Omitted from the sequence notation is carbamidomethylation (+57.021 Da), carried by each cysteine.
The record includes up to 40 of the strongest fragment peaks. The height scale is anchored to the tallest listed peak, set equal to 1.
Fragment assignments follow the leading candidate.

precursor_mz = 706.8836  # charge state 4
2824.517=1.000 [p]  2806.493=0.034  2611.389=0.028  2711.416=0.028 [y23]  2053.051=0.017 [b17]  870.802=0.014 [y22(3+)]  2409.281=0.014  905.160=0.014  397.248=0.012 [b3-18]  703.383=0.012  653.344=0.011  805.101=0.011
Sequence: ITK(lac)FENAFLSHVISQHQSLLGNIR, probability 35% / something else, probability 65%

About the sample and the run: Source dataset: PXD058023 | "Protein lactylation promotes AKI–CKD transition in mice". Sample species: Mus musculus. Sample conditions: material: kidney. The peptides come from proteins digested with trypsin. Mass spectrometer used: timsTOF Pro. Multiply charged fragments may be listed at their singly charged m/z, since the data were charge-deconvoluted.